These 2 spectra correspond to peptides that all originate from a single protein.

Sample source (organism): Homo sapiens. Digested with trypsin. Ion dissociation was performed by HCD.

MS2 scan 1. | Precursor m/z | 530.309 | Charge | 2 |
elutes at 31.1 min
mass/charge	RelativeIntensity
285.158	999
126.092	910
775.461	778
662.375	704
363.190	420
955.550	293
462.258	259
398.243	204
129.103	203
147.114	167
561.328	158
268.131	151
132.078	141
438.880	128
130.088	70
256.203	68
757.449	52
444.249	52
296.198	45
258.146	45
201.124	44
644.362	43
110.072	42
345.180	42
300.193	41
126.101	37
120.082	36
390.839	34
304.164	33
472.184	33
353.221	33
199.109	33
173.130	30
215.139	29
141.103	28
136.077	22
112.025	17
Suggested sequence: (ac)-NKITVVSEK (highly likely)
Ions assigned:
* 129.10 = y1-H2O
* 130.09 = y1-NH3
* 147.11 = y1
* 173.13 = int. TV-CO
* 201.12 = int. TV
* 215.14 = int. IT
* 258.15 = y2-H2O
* 268.13 = b2-NH3
* 285.16 = b2
* 300.19 = int. TVV
* 345.18 = y3-H2O
* 363.19 = y3
* 398.24 = b3
* 444.25 = y4-H2O
* 462.26 = y4
* 561.33 = y5
* 644.36 = y6-H2O
* 662.38 = y6
* 757.45 = y7-H2O
* 775.46 = y7

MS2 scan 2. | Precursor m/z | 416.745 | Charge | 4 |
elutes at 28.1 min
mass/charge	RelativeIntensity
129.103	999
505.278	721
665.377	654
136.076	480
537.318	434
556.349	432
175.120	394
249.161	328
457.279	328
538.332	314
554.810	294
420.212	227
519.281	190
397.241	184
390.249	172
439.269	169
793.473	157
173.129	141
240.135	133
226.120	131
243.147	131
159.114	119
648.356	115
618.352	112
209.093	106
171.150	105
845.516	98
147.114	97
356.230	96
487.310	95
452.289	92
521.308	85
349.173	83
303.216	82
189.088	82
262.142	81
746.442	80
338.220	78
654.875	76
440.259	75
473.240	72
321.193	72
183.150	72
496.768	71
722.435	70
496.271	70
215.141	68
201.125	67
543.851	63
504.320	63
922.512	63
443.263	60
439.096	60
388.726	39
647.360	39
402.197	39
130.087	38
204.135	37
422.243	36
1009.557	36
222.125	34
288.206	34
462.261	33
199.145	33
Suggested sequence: NKITVVSEKQFSKR (almost certain)
Ions assigned:
* 171.15 = int. VV-CO
* 173.13 = int. TV-CO
* 175.12 = y1
* 199.15 = int. VV
* 201.13 = int. TV
* 215.14 = int. IT
* 226.12 = b2-NH3
* 243.15 = b2
* 303.22 = y2
* 338.22 = b3-H2O
* 356.23 = b3
* 388.73 = y6-NH3++
* 390.25 = y3
* 397.24 = y6++
* 439.27 = b4-H2O
* 457.28 = b4
* 473.24 = int. SEKQ
* 496.27 = y8-H2O++
* 496.77 = y8-NH3++
* 505.28 = y8++
* 537.32 = y4
* 538.33 = b5-H2O
* 554.81 = y9++
* 556.35 = b5
* 647.36 = y5-H2O
* 648.36 = y5-NH3
* 654.88 = y11++
* 665.38 = y5
* 793.47 = y6
* 922.51 = y7
* 1009.56 = y8

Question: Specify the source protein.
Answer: Ribosomal protein eL22-like (RPL22L1, Q6P5R6).

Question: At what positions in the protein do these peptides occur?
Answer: NKITVVSEK (62-70), NKITVVSEKQFSKR (62-75).

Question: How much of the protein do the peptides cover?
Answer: The protein has 122 residues and they cover 14 of them (11%).